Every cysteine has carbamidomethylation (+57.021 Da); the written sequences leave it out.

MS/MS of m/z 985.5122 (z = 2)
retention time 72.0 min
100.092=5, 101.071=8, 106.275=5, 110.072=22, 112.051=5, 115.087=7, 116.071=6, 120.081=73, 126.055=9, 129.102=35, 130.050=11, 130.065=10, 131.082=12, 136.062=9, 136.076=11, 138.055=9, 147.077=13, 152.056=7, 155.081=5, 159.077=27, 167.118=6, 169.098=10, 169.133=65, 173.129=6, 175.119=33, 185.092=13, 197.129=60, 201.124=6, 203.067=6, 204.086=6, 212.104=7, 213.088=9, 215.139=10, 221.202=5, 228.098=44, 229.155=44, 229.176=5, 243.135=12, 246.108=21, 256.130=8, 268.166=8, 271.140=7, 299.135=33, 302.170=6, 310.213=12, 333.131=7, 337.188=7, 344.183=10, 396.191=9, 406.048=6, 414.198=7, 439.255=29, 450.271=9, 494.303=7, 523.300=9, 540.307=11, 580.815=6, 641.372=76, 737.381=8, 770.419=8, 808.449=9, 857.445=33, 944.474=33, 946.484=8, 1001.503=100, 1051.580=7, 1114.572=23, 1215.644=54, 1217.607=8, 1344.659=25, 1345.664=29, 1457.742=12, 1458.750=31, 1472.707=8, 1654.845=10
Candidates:
1. SASAPVLETLGSSEPAGGALR | near certain, 99%
Error: -0.9 ppm | Bond coverage: 13 of 20 | Protein match: Seipin (BSCL2, Q96G97) | Protein positions: 370-390 | Taxon: Homo sapiens | Precursor neutral mass: 1969.010 Da | Order taken from the database: S1-A2, A4-P5, P15-L20
Ions assigned:
175.119	y1
641.372	y7
770.419	y8
857.445	y9
944.474	y10
1001.503	y11
1114.572	y12
1215.644	y13
1344.659	y14
1457.742	y15
159.077	b2
246.108	b3
414.198	b5
228.098	b3-H2O
299.135	b4-H2O
396.191	b5-H2O
737.381	b8-H2O
131.082	a2
169.098	internal AP
169.133	internal PV-CO
197.129	internal PV
215.139	internal TL
243.135	internal LE
256.130	internal SAP
268.166	internal APV
310.213	internal PVL
344.183	internal LET
439.255	internal PVLE
1345.664	y14 iso1

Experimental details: Taxonomy: Homo sapiens. Experimental condition: material: primary macrophages; treatment: uninfected; time: 6 h; extract: phosphopeptide enrichment (iron affinity); method: Q Exactive positive DDA top10 HCD, 110 min gradient. The data were collected using HCD fragmentation.